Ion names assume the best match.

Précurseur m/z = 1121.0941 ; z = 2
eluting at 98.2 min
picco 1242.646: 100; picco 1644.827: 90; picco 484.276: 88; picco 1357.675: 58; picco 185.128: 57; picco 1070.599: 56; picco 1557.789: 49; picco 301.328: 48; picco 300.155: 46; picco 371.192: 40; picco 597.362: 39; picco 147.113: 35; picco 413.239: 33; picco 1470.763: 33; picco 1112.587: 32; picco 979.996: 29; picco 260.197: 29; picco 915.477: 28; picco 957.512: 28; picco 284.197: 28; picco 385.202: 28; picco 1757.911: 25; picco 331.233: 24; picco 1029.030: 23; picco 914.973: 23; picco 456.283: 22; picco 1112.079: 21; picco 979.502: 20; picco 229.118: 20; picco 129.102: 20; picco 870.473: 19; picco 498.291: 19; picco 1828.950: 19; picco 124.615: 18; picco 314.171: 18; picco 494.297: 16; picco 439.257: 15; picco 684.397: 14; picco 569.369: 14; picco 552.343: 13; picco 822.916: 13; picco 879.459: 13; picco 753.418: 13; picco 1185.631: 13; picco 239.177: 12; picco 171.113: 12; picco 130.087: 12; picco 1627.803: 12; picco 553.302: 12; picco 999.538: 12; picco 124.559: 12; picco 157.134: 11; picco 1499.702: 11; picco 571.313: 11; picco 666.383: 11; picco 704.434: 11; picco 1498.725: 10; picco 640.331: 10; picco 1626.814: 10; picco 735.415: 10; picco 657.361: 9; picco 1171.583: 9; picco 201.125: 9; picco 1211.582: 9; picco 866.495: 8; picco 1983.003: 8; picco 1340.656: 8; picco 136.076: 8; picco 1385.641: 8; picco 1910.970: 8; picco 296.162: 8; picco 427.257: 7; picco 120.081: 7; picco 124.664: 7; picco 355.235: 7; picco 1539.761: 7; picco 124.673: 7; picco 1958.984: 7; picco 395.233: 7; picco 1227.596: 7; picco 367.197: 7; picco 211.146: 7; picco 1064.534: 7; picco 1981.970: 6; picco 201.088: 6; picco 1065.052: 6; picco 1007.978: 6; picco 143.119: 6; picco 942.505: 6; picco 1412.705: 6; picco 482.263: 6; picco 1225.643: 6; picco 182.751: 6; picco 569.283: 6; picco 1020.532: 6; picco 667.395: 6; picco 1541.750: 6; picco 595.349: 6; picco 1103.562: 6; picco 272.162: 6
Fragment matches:
| m/z | ion |
|---|---|
| 1242.646 | y11 |
| 1644.827 | y15 |
| 484.276 | b5 |
| 1357.675 | y12 |
| 185.128 | b2 |
| 1070.599 | y9 |
| 1557.789 | y14 |
| 300.155 | int AVE |
| 371.192 | int AVEA |
| 597.362 | b6 |
| 147.113 | y1 |
| 413.239 | b4 |
| 1470.763 | y13 |
| 1112.587 | precursor-17^2 |
| 979.996 | y18^2 isotope |
| 260.197 | y2 |
| 915.477 | y17^2 isotope |
| 957.512 | y8 |
| 284.197 | b3 |
| 1757.911 | y16 |
| 331.233 | y3 |
| 1029.030 | y19^2 |
| 914.973 | y17^2 |
| 456.283 | a5 |
| 1112.079 | precursor-18^2 |
| 979.502 | y18^2 |
| 229.118 | int VE |
| 129.102 | y1-18 |
| 870.473 | y7 |
| 1828.950 | y17 |
| 314.171 | int EAL |
| 494.297 | y4 |
| 684.397 | b7 |
| 569.369 | a6 |
| 822.916 | y15^2 |
| 879.459 | y16^2 |
| 753.418 | b8-18 |
| 1185.631 | y10 |
| 171.113 | int AV |
| 130.087 | y1-17 |
| 1627.803 | y15-17 |
| 999.538 | b10 |
| 157.134 | a2 |
| 666.383 | b7-18 |
| 640.331 | y5-17 |
| 1626.814 | y15-18 |
| 657.361 | y5 |
| 1171.583 | b12 |
| 201.125 | int LS |
| 866.495 | b9-18 |
| 1340.656 | y12-17 |
| 136.076 | imm Y |
| 1910.970 | b18 |
| 296.162 | int EAL-18 |
| 395.233 | b4-18 |
| 1981.970 | b19 |
| 201.088 | int EA |
| 143.119 | int AV-28 |
| 272.162 | int ALS |
Assignment: LAVEALSSLDGDLSGRYYALK, 99%
Mods: none
Calculated monoisotopic mass: 2240.1689 Da
Precursor error: +2.1 ppm
Explained intensity: 78%
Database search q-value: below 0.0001

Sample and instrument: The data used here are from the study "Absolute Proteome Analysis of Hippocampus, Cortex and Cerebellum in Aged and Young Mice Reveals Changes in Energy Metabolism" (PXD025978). Sampled organism(s): Mus musculus. Sample details: strain: C57BL/10J; extract: SDS lysate, MED FASP LysC and trypsin digest. Enzymatic digestion was performed using trypsin. Which instrument and fragmentation? Q Exactive HF and HCD.